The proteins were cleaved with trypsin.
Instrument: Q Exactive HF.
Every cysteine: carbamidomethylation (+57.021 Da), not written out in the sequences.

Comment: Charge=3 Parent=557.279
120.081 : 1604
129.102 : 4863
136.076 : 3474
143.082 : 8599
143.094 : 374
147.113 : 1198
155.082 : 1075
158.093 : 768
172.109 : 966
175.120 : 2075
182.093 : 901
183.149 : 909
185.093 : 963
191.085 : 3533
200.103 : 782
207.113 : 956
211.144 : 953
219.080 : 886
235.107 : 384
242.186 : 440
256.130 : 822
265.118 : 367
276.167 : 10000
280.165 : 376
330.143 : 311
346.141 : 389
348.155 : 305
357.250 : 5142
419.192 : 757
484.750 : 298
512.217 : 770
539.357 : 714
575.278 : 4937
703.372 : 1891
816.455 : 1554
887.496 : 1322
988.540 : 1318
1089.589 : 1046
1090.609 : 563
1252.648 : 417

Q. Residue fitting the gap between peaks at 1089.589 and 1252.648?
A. A gap of 163.059 fits tyrosine (Y), residue mass 163.063.

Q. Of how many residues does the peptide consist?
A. It contains 15 residues.

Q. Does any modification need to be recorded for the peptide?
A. Modifications to report: none.

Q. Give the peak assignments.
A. 175.120 = y1 +R, 276.167 = y2 +T, 575.278 = y5 +PSD, 703.372 = y6 +K, 816.455 = y7 +I, 887.496 = y8 +A, 988.540 = y9 +T, 1089.589 = y10 +T, 1252.648 = y11 +Y, 219.080 = b2 +SM, 158.093 = y1-NH3, 191.085 = a2, 172.109 = internal QA-CO, 185.093 = internal PS, 200.103 = internal QA, 207.113 = internal AY-CO, 235.107 = internal AY, 242.186 = internal IK, 265.118 = internal YT, 136.076 = imm Y

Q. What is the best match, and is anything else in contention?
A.
* SMQAYTTAIKPSDTR - 99%